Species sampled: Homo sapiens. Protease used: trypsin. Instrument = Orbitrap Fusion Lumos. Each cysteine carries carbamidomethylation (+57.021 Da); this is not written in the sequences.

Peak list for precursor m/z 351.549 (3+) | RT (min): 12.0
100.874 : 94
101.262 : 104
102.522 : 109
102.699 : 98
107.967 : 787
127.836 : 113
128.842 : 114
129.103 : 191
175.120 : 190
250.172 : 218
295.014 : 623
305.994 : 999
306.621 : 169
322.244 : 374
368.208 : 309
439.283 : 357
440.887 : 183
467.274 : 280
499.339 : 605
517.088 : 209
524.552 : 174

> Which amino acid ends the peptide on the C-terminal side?
The residue is arginine (R).

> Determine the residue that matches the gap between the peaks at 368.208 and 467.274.
Subtraction gives 99.066, which matches the residue mass of valine (V) (99.068).

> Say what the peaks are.
y1 +R = 175.120, y4 +PKV = 499.339, y4^2 = 250.172, b3 +RPN = 368.208, b4 +V = 467.274

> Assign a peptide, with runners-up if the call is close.
RPNVSPKVR (99%)

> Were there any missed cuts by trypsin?
Number missed: 1, directly after K7.

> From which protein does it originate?
Cell growth-regulating nucleolar protein (LYAR, Q9NX58), residues 87 to 95.

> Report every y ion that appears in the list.
y1 and y4.